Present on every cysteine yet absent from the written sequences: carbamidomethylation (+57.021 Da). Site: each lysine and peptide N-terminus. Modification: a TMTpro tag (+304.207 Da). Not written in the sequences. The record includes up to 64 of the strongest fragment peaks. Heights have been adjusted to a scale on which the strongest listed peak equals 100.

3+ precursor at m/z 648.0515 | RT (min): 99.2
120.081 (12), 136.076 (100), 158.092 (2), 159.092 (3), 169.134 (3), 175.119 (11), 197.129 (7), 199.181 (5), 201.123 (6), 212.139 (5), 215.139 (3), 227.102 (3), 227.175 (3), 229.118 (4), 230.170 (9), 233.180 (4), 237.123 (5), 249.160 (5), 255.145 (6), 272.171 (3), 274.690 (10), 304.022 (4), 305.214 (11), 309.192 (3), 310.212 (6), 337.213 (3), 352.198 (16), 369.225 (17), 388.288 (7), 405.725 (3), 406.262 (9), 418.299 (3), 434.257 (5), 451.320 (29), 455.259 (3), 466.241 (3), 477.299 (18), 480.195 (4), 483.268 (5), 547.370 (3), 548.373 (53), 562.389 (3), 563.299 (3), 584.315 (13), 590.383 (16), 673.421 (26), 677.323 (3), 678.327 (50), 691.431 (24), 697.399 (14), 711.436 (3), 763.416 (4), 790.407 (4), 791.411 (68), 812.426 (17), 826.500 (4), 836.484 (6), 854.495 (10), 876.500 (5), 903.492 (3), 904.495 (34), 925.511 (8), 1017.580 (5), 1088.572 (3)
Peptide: EEDLILLTYPK, 95%
Elemental formula: C78[13C]14H150N14[15N]4O26; Error: +0.4 ppm; Intensity explained: 56%
Peaks accounted for: 136.076 = imm Y, 197.129 = int(LT-18), 199.181 = int(LI-28), 201.123 = int(DL-28), 215.139 = int(LT), 227.175 = int(LI), 229.118 = int(DL), 274.690 = y(2)^2+, 305.214 = cleaved tag, 406.262 = a(1), 434.257 = b(1), 451.320 = y(1), 548.373 = y(2), 563.299 = b(2), 678.327 = b(3), 711.436 = y(3), 763.416 = a(4), 791.411 = b(4), 876.500 = a(5), 904.495 = b(5), 1017.580 = b(6)

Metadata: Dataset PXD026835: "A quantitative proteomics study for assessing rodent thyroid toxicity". Sample species: Rattus norvegicus. Sample details: strain: Wistar (RjHan:WI), male; material: liver; fraction: 2. Digestion: trypsin. The instrument was Q Exactive HF, and the fragmentation method was HCD.